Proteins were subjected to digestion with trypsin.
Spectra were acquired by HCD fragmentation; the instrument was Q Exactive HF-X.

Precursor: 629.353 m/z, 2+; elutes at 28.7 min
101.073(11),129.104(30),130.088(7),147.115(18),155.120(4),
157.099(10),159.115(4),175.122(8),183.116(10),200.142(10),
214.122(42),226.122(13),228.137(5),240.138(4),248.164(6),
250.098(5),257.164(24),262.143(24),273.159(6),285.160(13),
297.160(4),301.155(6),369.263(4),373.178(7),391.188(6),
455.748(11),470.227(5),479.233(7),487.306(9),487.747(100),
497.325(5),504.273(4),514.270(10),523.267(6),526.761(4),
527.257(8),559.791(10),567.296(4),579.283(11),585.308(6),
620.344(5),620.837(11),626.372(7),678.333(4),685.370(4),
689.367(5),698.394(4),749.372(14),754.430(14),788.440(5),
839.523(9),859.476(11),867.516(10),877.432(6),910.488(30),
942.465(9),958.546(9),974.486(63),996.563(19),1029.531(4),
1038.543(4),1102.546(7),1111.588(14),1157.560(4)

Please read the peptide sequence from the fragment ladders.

Taking the precursor at m/z 629.353 with its charge of 2+, we get a neutral mass of 1256.691 Da.

For the y series, read from the C-terminus and start from water plus a proton (19.018):
y1 147.115: +128.097 = K
y2 262.143: +115.028 = D
y3 391.188: +129.045 = E
y4 504.273: +113.085 = L/I
MH+ - last y ion: 753.43 = an unassigned stretch

We read the b series from the N-terminus, starting from a proton (1.007):
b? 369.263: +368.256 = an unassigned stretch
b? 497.325: +128.062 = Q
b? 626.372: +129.047 = E
b? 754.430: +128.058 = Q
b? 867.516: +113.086 = L/I
b? 996.563: +129.047 = E
b? 1111.588: +115.025 = D
From the final b ion to the whole peptide (MH+ minus water): 128.10 = K

From these steps alone: (368.256 Da)QEQLEDK. Leu and Ile weigh the same, so both are written L.

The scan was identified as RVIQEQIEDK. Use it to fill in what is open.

Gap 368.256 -> RVI (368.254)
Its calculated mass is 1256.672 Da, and the precursor gives 1256.691.

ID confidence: confident, 99%
Fragment matches: {"Imm-Q": 101.073, "y1-H2O": 129.104, "y1-NH3": 130.088, "y1": 147.115, "y2": 262.143, "b3": 369.263, "y3-H2O": 373.178, "y3": 391.188, "b4": 497.325, "y4": 504.273, "precursor-H2O²⁺": 620.344, "precursor-NH3²⁺": 620.837, "b5": 626.372, "b6": 754.430, "a7": 839.523, "b7": 867.516, "b8": 996.563, "b9": 1111.588}
Probable second peptide in the scan: GVGAPQAM[Oxidation]EQVR, 2+, precursor 629.82. Ions: b2 157.099, y1 175.122, b3 214.122, b4 285.160, y5 678.333, y6 749.372, y7 877.432, y8 974.486, y10 1102.546